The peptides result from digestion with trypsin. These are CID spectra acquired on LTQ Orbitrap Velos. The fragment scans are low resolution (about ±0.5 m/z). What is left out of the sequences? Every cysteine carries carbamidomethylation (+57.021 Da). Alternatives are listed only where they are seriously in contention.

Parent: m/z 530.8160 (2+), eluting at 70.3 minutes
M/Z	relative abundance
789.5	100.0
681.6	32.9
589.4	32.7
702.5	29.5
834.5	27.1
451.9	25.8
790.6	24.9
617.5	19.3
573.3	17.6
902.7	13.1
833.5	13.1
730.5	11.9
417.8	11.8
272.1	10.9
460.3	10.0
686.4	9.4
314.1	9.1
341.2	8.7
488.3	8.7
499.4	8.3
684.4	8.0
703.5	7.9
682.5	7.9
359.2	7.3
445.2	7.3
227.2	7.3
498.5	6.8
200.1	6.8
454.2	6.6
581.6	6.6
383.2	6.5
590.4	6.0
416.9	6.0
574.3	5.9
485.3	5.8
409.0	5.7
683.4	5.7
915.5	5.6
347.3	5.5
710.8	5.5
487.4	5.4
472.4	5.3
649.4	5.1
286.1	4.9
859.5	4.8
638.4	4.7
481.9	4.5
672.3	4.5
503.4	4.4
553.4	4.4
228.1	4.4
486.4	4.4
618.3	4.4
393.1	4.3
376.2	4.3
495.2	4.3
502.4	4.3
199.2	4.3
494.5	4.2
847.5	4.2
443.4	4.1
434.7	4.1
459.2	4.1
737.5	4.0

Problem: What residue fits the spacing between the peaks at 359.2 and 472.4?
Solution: The residue matching the gap of 113.2 is leucine or isoleucine (L/I), residue mass 113.1.

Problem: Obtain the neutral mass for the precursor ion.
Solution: The expression (m/z − 1.00728) × 2 evaluates to 1059.617 Da.

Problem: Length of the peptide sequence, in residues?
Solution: Residues: 10.

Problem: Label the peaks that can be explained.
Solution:
789.5: y7
589.4: y5
702.5: y6
451.9: y8^2
790.6: y7+i
902.7: y8
272.1: b3
460.3: y4
686.4: a7
341.2: b4-H2O
684.4: y6-H2O
703.5: y6+i
359.2: b4
454.2: b5-H2O
590.4: y5+i
347.3: y3
472.4: b5

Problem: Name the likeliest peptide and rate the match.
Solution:
#1 TGISIEIISK (99%)

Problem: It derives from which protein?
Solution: phenylalanine--tRNA ligase (pheS, Q601U5, Mesomycoplasma hyopneumoniae), residues 70 to 79.

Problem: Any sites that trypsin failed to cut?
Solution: Zero missed sites.